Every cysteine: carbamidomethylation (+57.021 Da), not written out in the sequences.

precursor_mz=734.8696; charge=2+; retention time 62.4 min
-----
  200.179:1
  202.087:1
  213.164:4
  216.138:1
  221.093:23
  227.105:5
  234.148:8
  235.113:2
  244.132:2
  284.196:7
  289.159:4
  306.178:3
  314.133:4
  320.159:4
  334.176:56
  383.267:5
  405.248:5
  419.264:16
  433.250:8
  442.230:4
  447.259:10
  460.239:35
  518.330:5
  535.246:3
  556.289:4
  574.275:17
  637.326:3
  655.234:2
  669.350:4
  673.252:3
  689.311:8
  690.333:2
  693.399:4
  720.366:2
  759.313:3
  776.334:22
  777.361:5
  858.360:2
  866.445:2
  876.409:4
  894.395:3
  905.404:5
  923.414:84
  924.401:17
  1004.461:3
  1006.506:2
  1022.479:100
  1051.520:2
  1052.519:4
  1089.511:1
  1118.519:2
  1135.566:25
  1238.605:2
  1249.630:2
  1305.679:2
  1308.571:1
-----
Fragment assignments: 234.148 = y2; 460.239 = y4; 574.275 = y5; 689.311 = y6; 776.334 = y7; 923.414 = y8; 1022.479 = y9; 1135.566 = y10; 1305.679 = y12; 221.093 = b2; 334.176 = b3; 447.259 = b4; 693.399 = b6; 216.138 = y2-H2O; 442.230 = y4-H2O; 759.313 = y7-NH3; 905.404 = y8-H2O; 1004.461 = y9-H2O; 1118.519 = y10-NH3; 1089.511 = b10-NH3; 306.178 = a3; 419.264 = a4; 227.105 = int(PE); 284.196 = int(GLI); 314.133 = int(PES); 383.267 = int(GLIV)
Best candidate: YGLIVFSDNPESK [99%]
PTMs: none; Formula: C67H101N15O22; Mass error: +0.1 ppm; Share of listed intensity explained: 81%; Neutral mass: 1467.725 Da; Residues the ladder does not order: P10-E11, S12-K13

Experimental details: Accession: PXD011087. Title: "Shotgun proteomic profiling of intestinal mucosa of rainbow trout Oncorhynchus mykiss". The analysed material came from Oncorhynchus mykiss. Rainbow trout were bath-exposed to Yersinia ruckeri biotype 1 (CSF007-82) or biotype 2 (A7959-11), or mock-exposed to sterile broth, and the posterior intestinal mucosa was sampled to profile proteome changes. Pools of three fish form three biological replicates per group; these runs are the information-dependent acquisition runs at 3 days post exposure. Conditions of this sample: material: posterior intestinal mucosa; treatment: mock exposure (sterile tryptic soya broth); time: 3 days post exposure; extract: FASP tryptic digest. The sample was digested using trypsin. The measurements were made on TripleTOF 5600.